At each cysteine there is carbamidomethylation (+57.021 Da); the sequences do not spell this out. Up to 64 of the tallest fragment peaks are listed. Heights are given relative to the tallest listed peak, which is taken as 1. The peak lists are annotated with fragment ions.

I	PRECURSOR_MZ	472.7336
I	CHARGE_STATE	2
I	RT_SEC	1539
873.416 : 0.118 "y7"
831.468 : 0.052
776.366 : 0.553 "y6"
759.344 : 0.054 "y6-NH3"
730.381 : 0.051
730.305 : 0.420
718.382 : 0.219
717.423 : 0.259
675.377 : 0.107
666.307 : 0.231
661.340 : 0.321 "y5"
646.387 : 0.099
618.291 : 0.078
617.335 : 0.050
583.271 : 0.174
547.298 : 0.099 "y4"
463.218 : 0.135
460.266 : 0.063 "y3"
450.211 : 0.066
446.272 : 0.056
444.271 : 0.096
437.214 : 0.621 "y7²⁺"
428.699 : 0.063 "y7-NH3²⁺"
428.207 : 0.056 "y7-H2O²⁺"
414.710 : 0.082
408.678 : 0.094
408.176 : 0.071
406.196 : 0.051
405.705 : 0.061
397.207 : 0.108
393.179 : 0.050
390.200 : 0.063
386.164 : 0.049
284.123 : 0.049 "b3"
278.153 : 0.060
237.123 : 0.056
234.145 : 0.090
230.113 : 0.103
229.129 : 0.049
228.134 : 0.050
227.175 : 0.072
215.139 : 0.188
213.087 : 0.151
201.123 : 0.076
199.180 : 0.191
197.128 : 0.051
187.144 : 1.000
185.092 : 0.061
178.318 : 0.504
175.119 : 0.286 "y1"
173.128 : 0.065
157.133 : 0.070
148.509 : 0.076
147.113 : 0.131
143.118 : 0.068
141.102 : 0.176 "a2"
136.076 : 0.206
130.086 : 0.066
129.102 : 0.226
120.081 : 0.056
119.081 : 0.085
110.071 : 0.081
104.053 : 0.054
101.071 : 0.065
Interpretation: APDNSWVR (confident)
Modified residues: none
Precursor mass error: +1.6 ppm
Matched intensity: 27%
Backbone bonds with an ion: 6 of 7
Residues whose order the peaks leave open: W6-V7

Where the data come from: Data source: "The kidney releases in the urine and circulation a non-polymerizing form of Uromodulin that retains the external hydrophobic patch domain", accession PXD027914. Recorded for this sample: organism: Homo sapiens; method: Orbitrap Fusion Lumos, trypsin digest, EThcD. Protease used: trypsin. Note that fragmentation was by HCD.